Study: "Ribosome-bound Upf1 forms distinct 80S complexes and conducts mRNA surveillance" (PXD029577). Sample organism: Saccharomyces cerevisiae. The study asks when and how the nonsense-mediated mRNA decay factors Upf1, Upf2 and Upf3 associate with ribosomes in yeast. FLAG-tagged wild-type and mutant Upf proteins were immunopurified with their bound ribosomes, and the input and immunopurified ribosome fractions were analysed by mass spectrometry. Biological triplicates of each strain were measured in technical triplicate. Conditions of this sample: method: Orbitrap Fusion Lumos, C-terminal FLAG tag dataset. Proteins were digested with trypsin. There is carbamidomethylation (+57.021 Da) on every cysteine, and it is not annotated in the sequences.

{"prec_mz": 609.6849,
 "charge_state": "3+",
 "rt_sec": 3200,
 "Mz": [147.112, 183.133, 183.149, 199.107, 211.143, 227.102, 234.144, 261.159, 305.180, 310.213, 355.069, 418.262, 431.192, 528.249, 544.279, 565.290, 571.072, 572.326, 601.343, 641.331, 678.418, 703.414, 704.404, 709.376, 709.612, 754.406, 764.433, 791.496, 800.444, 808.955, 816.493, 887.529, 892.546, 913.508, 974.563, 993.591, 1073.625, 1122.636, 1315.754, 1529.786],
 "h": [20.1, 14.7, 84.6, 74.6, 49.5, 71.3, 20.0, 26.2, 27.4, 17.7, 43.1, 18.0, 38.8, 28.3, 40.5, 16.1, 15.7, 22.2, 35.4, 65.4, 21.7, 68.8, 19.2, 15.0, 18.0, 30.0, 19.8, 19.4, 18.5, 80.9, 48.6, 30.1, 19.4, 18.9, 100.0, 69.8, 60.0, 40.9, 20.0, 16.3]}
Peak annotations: y1 147.112, y6 703.414, y7 816.493, y8 887.529, y9 974.563, y10 1073.625, y12 1315.754, y15(2+) 808.955, b2 211.143, b6 641.331, b7 754.406, y15-NH3(2+) 800.444, a2 183.149, int PGFE 431.192, int PGFEI 544.279
Peptide call: LPPGFEIVSALSNNLKK
Posterior probability: 99%
Modifications: none
Formula: C84H139N21O24
Calculated monoisotopic mass: 1826.0302 Da
Share of listed intensity explained: 52%
Bonds covered: 9 of 16
Protein: Fumarate reductase 1 (FRD1, P32614)
Protein positions: 130-146
Residues whose order the peaks leave open: L1-P2, P3-F5, S12-K16